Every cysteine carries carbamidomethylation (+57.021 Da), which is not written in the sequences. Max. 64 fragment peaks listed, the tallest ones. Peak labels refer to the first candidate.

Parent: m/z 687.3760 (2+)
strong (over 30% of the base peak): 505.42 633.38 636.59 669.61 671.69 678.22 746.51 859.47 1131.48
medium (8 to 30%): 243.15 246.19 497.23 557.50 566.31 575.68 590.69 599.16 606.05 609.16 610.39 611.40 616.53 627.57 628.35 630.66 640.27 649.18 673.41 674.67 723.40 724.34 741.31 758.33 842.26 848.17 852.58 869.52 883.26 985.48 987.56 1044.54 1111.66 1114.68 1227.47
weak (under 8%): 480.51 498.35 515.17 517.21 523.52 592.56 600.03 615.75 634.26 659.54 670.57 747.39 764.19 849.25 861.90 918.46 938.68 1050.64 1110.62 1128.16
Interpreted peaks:
mz,ion
243.15,b2
246.19,y2
497.23,b5-H2O
505.42,y4
515.17,b5
566.31,y10++
610.39,b6-H2O
628.35,b6
633.38,y5
634.26,y5 iso1
678.22,parent-H2O++
723.40,b7-H2O
741.31,b7
746.51,y6
747.39,y6 iso1
852.58,b8-NH3
859.47,y7
869.52,b8
987.56,y8
1044.54,y9
1110.62,b10-H2O
1111.66,b10-NH3
1114.68,y10-NH3
1131.48,y10
1227.47,b11
Leading candidate: IESGQLIQCVVK 99%
PTMs: only the fixed ones
Formula: C59H104N16O19S
Theoretical neutral mass: 1372.7384 Da
Precursor mass error: -0.7 ppm
Matched intensity: 56%
Observed mass: 1372.737 Da
Order not fixed by the main ion series: I1-E2, C9-V10

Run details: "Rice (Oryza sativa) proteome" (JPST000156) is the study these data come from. Origin (species): Oryza sativa. Sample conditions: material: undifferentiated cultured cells; extract: tryptic digest. The protein sample was treated with trypsin for digestion. Source instrument: LTQ Orbitrap. Expect fragment mass errors of up to 0.5 m/z.